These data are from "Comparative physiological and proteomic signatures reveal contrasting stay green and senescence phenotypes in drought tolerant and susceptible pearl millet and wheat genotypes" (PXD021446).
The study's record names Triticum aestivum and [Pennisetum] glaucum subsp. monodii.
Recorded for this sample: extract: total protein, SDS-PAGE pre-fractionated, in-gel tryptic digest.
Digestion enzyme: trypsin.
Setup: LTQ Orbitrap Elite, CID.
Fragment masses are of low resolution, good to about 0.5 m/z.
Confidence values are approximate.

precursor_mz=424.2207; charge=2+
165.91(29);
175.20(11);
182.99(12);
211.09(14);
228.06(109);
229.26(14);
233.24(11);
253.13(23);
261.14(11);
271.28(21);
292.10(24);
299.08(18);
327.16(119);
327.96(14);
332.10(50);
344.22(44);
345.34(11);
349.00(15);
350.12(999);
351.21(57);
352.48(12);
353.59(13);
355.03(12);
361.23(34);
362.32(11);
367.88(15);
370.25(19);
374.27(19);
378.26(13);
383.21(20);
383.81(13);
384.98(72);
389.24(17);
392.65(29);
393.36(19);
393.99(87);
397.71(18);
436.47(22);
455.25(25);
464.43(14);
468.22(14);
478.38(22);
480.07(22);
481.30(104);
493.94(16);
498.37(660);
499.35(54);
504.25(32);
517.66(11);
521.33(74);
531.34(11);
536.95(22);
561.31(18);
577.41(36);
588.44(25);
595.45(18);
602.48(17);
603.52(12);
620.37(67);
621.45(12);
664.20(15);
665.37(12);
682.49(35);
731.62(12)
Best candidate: LNVK[+43.0058]PSM[+15.9949]
Confidence: 90%
Calculated mass: 846.4269 Da | Matched intensity: 72% | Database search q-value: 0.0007
Matched peaks:
165.91 y1
253.13 y2
350.12 y3
521.33 y4
620.37 y5
228.06 b2
327.16 b3
498.37 b4
682.49 b6
332.10 y3-H2O
504.25 y4-NH3
481.30 b4-NH3
577.41 b5-H2O
351.21 y3 isotope
499.35 b4 isotope
621.45 y5 isotope